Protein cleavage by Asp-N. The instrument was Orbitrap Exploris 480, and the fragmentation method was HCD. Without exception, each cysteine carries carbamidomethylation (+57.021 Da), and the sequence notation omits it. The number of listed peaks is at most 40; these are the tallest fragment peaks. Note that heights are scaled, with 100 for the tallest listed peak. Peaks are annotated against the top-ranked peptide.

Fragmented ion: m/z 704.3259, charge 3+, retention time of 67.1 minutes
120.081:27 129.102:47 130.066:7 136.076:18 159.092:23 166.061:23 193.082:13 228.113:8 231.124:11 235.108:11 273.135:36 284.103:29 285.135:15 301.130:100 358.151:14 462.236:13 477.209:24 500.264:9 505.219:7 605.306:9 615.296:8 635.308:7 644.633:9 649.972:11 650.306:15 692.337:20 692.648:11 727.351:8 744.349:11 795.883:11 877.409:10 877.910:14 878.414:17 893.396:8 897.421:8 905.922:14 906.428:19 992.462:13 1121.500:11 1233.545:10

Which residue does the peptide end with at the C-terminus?
Serine, written S.

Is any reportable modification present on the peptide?
No modifications to list.

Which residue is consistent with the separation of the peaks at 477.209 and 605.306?
That is a gap of 128.097, so it matches lysine (K) (residue mass 128.095).

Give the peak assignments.
120.081: immonium F
136.076: immonium Y
159.092: immonium W
193.082: y2
235.108: FS internal
273.135: a2
285.135: HF internal
301.130: b2
358.151: b3
462.236: GFKE internal
477.209: y4
500.264: SKHF internal
505.219: b4
605.306: y5
615.296: b5-H2O
649.972: y16+++
650.306: y16+++ M+1
692.337: y6
744.349: b6-H2O
877.409: y14++
877.910: b14-NH3++
878.414: y7
905.922: y15++
906.428: y15++ M+1
992.462: y8
1121.500: y9
1233.545: b10

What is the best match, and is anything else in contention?
* YHGFKEVEENWSKHFSS (very strong, 99%)